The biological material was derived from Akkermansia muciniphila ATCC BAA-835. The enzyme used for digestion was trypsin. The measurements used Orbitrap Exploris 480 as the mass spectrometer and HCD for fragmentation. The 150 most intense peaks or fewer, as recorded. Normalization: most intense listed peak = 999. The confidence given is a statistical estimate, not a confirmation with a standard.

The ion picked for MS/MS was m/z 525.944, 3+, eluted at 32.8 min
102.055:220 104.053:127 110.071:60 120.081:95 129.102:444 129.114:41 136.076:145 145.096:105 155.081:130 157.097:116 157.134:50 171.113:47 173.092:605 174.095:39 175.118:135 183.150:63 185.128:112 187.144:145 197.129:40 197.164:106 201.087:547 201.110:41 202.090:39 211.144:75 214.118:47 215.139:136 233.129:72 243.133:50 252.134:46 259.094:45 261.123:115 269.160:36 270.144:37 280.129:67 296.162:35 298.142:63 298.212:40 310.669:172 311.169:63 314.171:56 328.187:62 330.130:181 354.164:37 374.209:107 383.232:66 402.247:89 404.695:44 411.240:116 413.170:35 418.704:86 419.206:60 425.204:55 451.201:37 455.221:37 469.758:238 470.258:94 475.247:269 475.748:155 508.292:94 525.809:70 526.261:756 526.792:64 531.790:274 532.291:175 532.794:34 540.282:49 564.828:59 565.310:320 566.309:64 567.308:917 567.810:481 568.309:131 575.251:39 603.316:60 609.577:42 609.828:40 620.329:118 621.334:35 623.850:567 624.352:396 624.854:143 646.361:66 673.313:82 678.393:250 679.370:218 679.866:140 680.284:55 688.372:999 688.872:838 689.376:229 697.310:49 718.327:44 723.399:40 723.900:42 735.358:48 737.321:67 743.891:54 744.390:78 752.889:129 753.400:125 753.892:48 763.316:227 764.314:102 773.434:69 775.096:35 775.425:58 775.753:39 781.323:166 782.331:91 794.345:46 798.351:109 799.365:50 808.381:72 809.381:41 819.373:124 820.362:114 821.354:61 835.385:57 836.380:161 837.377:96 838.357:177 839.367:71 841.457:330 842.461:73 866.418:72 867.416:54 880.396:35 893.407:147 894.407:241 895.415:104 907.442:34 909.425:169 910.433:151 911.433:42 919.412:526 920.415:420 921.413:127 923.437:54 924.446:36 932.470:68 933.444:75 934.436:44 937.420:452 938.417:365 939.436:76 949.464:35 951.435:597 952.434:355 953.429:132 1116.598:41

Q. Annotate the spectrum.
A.
  688.372 y(12)²⁺
  567.308 y(10)²⁺
  688.872 y(12)²⁺+i
  173.092 a(2)
  623.850 y(11)²⁺
  201.087 b(2)
  567.810 y(10)²⁺+i
  624.352 y(11)²⁺+i
  531.790 y(9)²⁺
  475.247 y(8)²⁺
  689.376 y(12)²⁺+2i
  102.055 imm. E
  679.370 y(12)-H2O²⁺
  330.130 b(3)
  532.291 y(9)²⁺+i
  310.669 y(5)²⁺
  475.748 y(8)²⁺+i
  187.144 int(LT-CO)
  624.854 y(11)²⁺+2i
  679.866 y(12)-H2O²⁺+i
  215.139 int(LT)
  175.118 y(1)
  568.309 y(10)²⁺+2i
  752.889 y(13)²⁺
  104.053 imm. M
  819.373 y(7)-NH3
  620.329 y(5)
  185.128 int(IA)
  418.704 y(7)²⁺
  744.390 y(13)-H2O²⁺+i
  932.470 y(8)-NH3
  311.169 y(5)²⁺+i
  419.206 y(7)²⁺+i
  314.171 int(EIA)
  425.204 b(4)-H2O
  743.891 y(13)-H2O²⁺
  157.134 int(IA-CO)
  243.133 int(EI)
  735.358 y(6)
  259.094 int(EE)
  718.327 y(6)-NH3
  129.114 imm. R
  197.129 int(LT-H2O)
  298.212 int(IAL)
  174.095 a(2)+i
  202.090 b(2)+i
  621.334 y(5)+i
  296.162 int(EIA-H2O)
  532.794 y(9)²⁺+2i

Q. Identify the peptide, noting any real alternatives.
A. AEEIALLTDMASRR
Estimated confidence: firm, 99%